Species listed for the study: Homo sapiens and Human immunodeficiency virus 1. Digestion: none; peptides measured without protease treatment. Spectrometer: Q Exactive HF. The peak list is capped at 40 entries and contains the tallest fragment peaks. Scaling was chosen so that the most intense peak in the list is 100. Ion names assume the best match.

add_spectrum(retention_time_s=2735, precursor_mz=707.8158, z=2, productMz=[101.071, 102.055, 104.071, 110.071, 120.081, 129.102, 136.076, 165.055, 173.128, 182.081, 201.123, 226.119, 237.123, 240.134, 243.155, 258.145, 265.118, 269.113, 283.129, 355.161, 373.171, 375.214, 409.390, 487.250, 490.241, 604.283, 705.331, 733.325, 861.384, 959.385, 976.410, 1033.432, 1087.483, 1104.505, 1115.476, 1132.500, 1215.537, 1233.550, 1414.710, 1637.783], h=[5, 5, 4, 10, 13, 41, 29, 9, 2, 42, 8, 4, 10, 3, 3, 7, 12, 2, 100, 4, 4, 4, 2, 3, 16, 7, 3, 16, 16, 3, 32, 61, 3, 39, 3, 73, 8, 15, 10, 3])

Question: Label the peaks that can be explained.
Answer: 182.081: y1 +Y; 283.129: y2 +T; 375.214: b3 +RAF; 490.241: b4 +D; 604.283: b5 +N; 733.325: b6 +E; 861.384: b7 +Q; 976.410: b8 +D; 1033.432: b9 +G; 1132.500: b10 +V; 1233.550: b11 +T; 265.118: y2-H2O; 959.385: b8-NH3; 1115.476: b10-NH3; 1215.537: b11-H2O; 705.331: a6; 1104.505: a10; 173.128: internal VT-CO; 201.123: internal VT; 240.134: internal GVT-H2O; 258.145: internal GVT; 373.171: internal DGVT; 101.071: immonium Q; 102.055: immonium E; 120.081: immonium F; 136.076: immonium Y

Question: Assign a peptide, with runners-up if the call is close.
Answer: {"RAFDNEQDGVTY": "99%"}

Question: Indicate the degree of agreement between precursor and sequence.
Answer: Theory gives m/z 707.8153; the error is then +0.7 ppm.

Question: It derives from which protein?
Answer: Serine incorporator 2 (SERINC2, Q96SA4, Homo sapiens), residues 375 to 386.